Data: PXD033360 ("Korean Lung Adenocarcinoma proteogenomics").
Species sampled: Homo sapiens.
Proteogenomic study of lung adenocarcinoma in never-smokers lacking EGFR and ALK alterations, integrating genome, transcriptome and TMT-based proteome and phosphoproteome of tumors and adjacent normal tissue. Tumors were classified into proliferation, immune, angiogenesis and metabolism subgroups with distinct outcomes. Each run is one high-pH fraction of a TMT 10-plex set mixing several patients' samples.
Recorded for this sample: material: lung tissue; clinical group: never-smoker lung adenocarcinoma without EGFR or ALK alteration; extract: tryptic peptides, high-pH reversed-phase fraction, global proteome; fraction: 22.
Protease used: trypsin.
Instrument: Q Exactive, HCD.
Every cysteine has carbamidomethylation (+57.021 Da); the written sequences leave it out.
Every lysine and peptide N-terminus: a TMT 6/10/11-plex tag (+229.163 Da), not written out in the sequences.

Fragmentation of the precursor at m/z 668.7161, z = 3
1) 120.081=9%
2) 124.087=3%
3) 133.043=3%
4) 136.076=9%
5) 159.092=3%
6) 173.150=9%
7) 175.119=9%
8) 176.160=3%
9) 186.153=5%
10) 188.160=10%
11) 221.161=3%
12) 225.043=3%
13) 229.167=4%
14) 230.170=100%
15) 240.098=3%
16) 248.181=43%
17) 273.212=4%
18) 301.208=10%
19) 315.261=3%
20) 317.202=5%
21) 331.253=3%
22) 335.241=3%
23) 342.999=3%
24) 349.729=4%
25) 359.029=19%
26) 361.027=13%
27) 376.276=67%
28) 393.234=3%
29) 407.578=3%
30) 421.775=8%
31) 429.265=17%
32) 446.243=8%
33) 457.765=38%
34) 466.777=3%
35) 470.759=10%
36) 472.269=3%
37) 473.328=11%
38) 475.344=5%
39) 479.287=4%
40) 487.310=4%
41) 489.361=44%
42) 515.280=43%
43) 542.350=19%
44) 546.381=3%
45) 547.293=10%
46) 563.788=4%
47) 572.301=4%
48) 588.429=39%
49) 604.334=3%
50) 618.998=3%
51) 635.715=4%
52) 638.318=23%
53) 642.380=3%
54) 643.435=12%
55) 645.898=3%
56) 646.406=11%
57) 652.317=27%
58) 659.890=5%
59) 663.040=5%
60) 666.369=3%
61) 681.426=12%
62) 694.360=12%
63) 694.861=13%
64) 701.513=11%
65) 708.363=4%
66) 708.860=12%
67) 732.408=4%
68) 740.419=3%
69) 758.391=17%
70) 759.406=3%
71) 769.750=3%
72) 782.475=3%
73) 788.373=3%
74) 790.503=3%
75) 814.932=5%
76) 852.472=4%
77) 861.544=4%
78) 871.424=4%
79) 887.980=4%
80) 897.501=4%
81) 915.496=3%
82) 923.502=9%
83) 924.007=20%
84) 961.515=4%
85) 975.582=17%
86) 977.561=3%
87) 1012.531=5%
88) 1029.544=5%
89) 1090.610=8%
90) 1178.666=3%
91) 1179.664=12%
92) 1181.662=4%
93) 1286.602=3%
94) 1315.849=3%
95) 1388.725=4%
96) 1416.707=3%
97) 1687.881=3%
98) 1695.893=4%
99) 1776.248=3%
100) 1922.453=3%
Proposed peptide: AGAIRTDDNCIVLK
ID confidence: 0.99
Close rivals: none in contention
PTMs: only the fixed ones
Formula: C80[13C]8H152N22[15N]2O26S
Monoisotopic mass: 2003.1239 Da
Mass error: +1.3 ppm
Intensity explained: 56%
Backbone bonds with an ion: 11 of 13
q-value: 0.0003
From protein: Armadillo repeat-containing protein 8 (ARMC8, Q8IUR7)
Residues: 266-279
Interpreted peaks:
ion	m/z
cleaved tag	230.170
y1	376.276
y2	489.361
b8 2+	515.280
y3	588.429
b7 2+	457.765
b10 2+	652.317
b4	542.350
b12 2+	758.391
b3	429.265
y6	975.582
b11 2+	708.860
b5-NH3	681.426
y4	701.513
b1	301.208
y7	1090.610
b13 2+	814.932
precursor-NH3 3+	663.040
b8	1029.544
b8-NH3	1012.531
y5	861.544
b9 2+	572.301
a1	273.212
a11	1388.725
b5 2+	349.729
y13 2+	852.472
b7-NH3	897.501
b9-NH3 2+	563.788
b11	1416.707
immonium C(cam)	133.043
b6-NH3	782.475
b10-NH3	1286.602